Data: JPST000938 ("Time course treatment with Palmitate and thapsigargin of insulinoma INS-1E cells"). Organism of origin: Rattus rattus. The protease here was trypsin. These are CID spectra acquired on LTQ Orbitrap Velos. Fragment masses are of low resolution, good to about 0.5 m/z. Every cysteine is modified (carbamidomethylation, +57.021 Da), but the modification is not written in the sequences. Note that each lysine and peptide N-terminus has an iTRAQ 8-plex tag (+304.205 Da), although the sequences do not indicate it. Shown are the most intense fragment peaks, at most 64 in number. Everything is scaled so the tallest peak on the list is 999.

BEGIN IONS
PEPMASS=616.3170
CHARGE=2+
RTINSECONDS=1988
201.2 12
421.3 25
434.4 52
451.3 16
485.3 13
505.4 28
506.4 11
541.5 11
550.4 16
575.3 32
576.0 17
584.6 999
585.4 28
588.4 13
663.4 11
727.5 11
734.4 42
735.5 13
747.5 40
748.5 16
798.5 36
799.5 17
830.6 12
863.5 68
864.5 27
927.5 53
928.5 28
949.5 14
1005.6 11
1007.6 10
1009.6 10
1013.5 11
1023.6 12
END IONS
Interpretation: EALEM(ox)YR, 0.90
Modified residues: oxidation on M5; Calculated monoisotopic mass: 1230.6221 Da; Intensity explained: 12%; Bonds covered: 3 of 6; Source protein: Diacylglycerol kinase zeta (Dgkz, O08560); Protein positions: 336-342
Assignments: 485.3 y3, 798.5 y6, 434.4 b1, 505.4 b2, 747.5 b4, 506.4 b2 isotope, 748.5 b4 isotope, 799.5 y6 isotope